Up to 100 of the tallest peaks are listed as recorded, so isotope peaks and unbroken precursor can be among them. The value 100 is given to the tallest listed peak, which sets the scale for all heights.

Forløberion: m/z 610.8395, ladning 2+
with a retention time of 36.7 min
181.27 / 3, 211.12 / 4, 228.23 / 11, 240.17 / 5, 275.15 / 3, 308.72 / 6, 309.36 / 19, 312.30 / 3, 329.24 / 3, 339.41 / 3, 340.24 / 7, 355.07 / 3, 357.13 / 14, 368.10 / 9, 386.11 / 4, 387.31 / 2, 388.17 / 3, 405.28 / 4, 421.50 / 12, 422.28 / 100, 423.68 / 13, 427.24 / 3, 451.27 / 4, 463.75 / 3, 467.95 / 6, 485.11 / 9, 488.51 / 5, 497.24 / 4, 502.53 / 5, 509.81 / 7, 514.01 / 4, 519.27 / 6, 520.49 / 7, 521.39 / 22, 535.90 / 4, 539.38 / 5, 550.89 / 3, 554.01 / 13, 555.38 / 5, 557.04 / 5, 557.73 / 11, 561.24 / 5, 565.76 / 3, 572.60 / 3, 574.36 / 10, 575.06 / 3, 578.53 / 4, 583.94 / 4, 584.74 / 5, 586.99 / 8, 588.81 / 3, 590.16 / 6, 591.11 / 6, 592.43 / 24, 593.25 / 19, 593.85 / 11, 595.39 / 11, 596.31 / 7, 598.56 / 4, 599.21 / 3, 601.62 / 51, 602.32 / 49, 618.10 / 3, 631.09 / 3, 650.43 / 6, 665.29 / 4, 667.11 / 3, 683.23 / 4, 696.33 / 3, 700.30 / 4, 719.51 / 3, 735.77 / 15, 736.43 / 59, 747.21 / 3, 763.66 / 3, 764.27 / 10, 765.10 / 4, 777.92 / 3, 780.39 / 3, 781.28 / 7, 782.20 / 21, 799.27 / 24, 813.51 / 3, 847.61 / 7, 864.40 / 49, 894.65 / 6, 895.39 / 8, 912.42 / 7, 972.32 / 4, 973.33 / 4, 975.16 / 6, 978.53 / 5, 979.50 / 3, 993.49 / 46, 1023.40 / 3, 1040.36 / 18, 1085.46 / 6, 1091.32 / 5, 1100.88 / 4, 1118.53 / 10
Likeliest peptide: LNEQQSVLQR(+6.02)
Posterior probability: 99%
Theoretical neutral mass: 1219.6616 Da
Precursor error: +2.3 ppm
Intensity explained: 53%
Bond coverage: 7 of 9
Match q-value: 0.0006
Species: Mus musculus
Neutral mass: 1219.664 Da
Interpreted peaks: y3 422.28 | y6 736.43 | parent-H2O++ 601.62 | y7 864.40 | y8 993.49 | b7 799.27 | y4 521.39 | b7-NH3 782.20 | y2 309.36 | b9 1040.36 | b3 357.13 | y7-H2O++ 423.68 | b5-H2O 595.39 | b2 228.23 | b4 485.11 | b8-NH3 895.39 | b8 912.42 | b7-H2O 781.28 | b3-NH3 340.24 | b6-NH3 683.23 | b6 700.30 | b2-NH3 211.12 | y3-NH3 405.28 | a3 329.24 | b9-NH3 1023.40

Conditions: Material from Mus musculus was analysed. TtT/GF cells SILAC-labelled (light Arg/Lys vs 13C6 Arg/Lys); vehicle (light) mixed with TGFβ or SB431542 (heavy) samples; proteins fractionated into about 24 fractions; LC-MS/MS on LTQ Orbitrap. Conditions of this sample: strain: TtT/GF; material: cultured cells; silac mix: vehicle (light) and SB431542 TGFβ receptor I inhibitor (heavy); fraction: fraction 11. The digesting enzyme was trypsin. Instrument: LTQ Orbitrap. Fragment tolerance: 0.5 m/z.